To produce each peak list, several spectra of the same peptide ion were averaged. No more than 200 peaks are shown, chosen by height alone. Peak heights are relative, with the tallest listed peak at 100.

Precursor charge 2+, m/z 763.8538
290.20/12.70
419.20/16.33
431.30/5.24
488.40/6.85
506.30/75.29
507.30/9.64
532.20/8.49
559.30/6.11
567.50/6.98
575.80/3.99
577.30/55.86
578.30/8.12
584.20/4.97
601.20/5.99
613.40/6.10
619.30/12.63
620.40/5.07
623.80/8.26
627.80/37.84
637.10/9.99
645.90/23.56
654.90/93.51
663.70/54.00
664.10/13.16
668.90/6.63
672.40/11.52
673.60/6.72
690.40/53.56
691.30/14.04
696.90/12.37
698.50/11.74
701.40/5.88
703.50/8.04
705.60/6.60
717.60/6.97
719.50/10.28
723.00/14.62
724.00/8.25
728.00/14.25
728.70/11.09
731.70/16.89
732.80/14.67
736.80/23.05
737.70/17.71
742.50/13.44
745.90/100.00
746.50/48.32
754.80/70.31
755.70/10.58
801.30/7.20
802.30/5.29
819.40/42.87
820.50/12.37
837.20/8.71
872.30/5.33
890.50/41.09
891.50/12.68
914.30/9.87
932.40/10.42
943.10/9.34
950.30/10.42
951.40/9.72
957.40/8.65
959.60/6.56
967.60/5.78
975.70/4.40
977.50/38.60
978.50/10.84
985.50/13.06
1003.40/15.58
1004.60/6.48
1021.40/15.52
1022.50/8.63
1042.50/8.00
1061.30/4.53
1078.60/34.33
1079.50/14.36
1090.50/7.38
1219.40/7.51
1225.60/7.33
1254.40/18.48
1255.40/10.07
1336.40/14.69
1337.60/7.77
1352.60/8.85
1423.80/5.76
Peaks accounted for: y2 290.20, y3 419.20, b4-H2O 431.30, y4-H2O 488.40, y4 506.30, y4 isotope 507.30, b5-H2O 532.20, y5-H2O 559.30, y5 577.30, y5 isotope 578.30, y11²⁺ 613.40, b6-H2O 619.30, b6-H2O isotope 620.40, y12²⁺ 663.70, y6-H2O 672.40, y6 690.40, y6 isotope 691.30, precursor-H2O²⁺ 754.80, y7 819.40, y7 isotope 820.50, y8 890.50, y8 isotope 891.50, b9-H2O 932.40, y9-H2O 959.60, y9 977.50, y9 isotope 978.50, b10 1021.40, b10 isotope 1022.50, y10 1078.60, y10 isotope 1079.50, b11-H2O 1090.50, y11 1225.60, b13 1352.60
Possible sequences:
#1 LSTM[Oxidation]TSAELASEDR [almost certain]
Modified residues: oxidation on M4
Elemental formula: C60H103N17O27S
Calculated monoisotopic mass: 1525.6930 Da
Backbone bonds with an ion: 12 of 13
Protein match: Transcription elongation factor S-II (tfs1, P49373)
Residues the ladder does not order: L1-S2

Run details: The sample originates from Schizosaccharomyces pombe. MS2 fragmentation method: CID. MS2 resolution: low (0.5 m/z tolerance).